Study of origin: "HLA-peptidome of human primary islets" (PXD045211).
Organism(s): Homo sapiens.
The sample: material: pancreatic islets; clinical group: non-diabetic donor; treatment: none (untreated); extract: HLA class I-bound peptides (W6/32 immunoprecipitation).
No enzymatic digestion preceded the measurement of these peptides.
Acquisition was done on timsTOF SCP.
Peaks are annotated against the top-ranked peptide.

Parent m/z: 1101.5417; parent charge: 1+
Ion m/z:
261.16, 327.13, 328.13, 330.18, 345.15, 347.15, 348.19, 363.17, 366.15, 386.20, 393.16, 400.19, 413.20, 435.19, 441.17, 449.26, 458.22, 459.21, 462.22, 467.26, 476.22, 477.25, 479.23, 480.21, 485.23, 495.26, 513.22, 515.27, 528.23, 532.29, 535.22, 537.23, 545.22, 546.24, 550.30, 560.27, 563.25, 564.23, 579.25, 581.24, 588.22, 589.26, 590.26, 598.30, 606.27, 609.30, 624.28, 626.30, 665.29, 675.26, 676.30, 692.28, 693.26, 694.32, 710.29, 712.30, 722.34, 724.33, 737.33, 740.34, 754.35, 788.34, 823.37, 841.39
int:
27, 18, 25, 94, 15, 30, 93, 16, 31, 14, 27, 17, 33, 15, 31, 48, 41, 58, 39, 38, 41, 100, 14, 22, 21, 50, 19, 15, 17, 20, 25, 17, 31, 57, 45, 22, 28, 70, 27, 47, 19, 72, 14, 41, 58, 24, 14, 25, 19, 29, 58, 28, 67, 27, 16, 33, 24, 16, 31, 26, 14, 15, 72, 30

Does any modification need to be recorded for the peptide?
No, there is none to report.

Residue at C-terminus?
Leucine or isoleucine, i.e. L/I.

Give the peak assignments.
754.35 → y6+
261.16 → b2+
348.19 → b3+
495.26 → b4+
626.30 → b5+
740.34 → b6+
841.39 → b7+
458.22 → y4-H2O+
459.21 → y4-NH3+
589.26 → y5-H2O+
590.26 → y5-NH3+
737.33 → y6-NH3+
477.25 → b4-H2O+
722.34 → b6-H2O+
823.37 → b7-H2O+
467.26 → a4+
598.30 → a5+
366.15 → internal SFM
393.16 → internal FMN
479.23 → internal LSFM

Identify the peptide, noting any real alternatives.
FLSFMNTEL
Conf.: 99%